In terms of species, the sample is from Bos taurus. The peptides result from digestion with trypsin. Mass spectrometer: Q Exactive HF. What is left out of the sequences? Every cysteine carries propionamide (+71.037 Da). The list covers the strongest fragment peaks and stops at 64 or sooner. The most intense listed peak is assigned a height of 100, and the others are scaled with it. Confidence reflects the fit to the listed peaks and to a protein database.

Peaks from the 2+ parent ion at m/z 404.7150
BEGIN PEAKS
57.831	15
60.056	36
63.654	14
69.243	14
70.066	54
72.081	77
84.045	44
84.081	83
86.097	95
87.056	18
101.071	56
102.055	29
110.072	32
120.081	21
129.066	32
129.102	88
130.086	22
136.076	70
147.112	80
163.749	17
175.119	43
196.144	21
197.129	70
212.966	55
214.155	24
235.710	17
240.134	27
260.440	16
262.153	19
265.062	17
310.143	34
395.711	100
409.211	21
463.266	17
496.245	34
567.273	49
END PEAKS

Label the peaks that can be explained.
y1 +K	147.112
y2 +M[Dioxidation]	310.143
y3 +V	409.211
y4 +S	496.245
y5 +A	567.273
y1-H2O	129.102
y1-NH3	130.086
a1	101.071
a2	214.155
precursor-H2O++	395.711
immonium V	72.081
immonium Q-NH3	84.045
immonium K-NH3	84.081
immonium L/I	86.097

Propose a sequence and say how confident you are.
QIASVM[Dioxidation]K
Probability: 90%

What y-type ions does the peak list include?
y1, y2, y3, y4 and y5.

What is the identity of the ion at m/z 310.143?
Ion y2 is the peak at m/z 310.143: the last 2 residues (MK), charge 1+.